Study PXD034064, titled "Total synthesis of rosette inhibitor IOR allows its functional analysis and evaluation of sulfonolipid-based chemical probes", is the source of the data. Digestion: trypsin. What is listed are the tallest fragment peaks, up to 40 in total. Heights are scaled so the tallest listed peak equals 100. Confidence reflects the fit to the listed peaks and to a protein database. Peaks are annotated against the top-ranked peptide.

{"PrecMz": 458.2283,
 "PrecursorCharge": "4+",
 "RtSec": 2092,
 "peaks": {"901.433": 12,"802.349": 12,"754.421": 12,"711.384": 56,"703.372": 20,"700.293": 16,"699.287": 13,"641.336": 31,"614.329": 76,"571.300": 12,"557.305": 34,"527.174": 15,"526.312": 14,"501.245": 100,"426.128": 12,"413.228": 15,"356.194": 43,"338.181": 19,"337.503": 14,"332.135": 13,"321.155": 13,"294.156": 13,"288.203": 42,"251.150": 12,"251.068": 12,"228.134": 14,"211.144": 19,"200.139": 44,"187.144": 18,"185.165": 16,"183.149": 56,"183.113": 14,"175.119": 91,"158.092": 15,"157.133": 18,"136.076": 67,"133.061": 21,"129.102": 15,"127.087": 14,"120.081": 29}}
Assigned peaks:
175.119  y1 +R
338.181  y2 +Y
501.245  y3 +Y
614.329  y4 +L
711.384  y5 +P
356.194  y5^2
571.300  y9^2
158.092  y1-17
321.155  y2-17
183.149  int(PL-28)
211.144  int(PL)
251.150  int(HL)
294.156  int(HGV)
136.076  immonium Y
Top candidate: QM[Oxidation]HLYHGVHPLYYR, fairly high, 90%
Chemical formula: C85H120N24O20S
Monoisotopic mass: 1828.8831 Da
Intensity explained: 55%
Bonds covered: 6 of 13
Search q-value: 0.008
Source protein: Pyruvate kinase (PTSG_00497, F2TWM6)
Residues: 459-472
Taxon: Salpingoeca rosetta
Observed mass: 1828.884 Da
Residues whose order the peaks leave open: Q1-Y5, H6-H9